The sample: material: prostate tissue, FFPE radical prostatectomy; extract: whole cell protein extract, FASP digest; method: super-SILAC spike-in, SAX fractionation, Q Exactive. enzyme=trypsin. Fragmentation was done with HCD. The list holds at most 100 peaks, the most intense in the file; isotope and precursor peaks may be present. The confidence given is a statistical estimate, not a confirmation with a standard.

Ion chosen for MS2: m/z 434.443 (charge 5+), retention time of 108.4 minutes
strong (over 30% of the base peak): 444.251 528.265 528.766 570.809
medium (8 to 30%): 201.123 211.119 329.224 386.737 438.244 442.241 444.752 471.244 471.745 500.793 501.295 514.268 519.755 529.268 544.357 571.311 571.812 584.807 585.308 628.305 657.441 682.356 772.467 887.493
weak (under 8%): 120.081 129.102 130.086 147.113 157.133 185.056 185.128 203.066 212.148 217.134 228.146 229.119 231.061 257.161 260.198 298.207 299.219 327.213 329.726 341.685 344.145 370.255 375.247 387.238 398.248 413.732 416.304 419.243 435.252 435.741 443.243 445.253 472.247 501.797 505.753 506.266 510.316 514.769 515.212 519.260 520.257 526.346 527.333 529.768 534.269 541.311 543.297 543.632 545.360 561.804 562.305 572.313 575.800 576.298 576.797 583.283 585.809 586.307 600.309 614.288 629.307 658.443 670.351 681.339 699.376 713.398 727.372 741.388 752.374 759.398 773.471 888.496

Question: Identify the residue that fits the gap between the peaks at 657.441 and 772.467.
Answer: The residue mass of aspartate (D) is 115.027, which matches the gap of 115.026.

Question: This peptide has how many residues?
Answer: A total of 18 residues.

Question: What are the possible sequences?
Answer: {"ARVDVERDNLLDDLQRLK": "99%"}

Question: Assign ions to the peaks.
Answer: y1-H2O at 129.102 | y1-NH3 at 130.086 | y1 at 147.113 | int(VE-CO) at 201.123 | int(DD-CO) at 203.066 | b2-NH3 at 211.119 | b2 at 228.146 | int(VE) at 229.119 | int(DD) at 231.061 | y2 at 260.198 | a3 at 299.219 | b3 at 327.213 | y5++ at 329.224 | y5++ M+1 at 329.726 | int(DVE) at 344.145 | y6++ at 386.737 | y6++ M+1 at 387.238 | int(LQR) at 398.248 | b7++ at 413.732 | b4 at 442.241 | b4 M+1 at 443.243 | y7++ at 444.251 | y7++ M+1 at 444.752 | y7++ M+2 at 445.253 | b8++ at 471.244 | b8++ M+1 at 471.745 | b8++ M+2 at 472.247 | y8++ at 500.793 | y8++ M+1 at 501.295 | y8++ M+2 at 501.797 | b9-H2O++ at 519.260 | b9-NH3++ at 519.755 | b9-NH3++ M+1 at 520.257 | y4-H2O at 526.346 | y4-NH3 at 527.333 | b9++ at 528.265 | b9++ M+1 at 528.766 | b9++ M+2 at 529.268 | b9++ M+3 at 529.768 | b5 at 541.311 | y13+++ at 543.297 | y13+++ M+1 at 543.632 | y4 at 544.357 | y4 M+1 at 545.360 | b10-H2O++ at 575.800 | b10-NH3++ at 576.298 | b10-NH3++ M+1 at 576.797 | b10++ at 584.807 | b10++ M+1 at 585.308 | b10++ M+2 at 585.809 | b10++ M+3 at 586.307 | y5 at 657.441 | y5 M+1 at 658.443 | b6 at 670.351 | y6 at 772.467 | y6 M+1 at 773.471 | y7 at 887.493 | y7 M+1 at 888.496

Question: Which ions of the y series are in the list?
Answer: y1, y2, y4, y5, y6, y7, y8 and y13.

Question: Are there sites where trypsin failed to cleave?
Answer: Count: 3. Location: after R2, R7 and R16.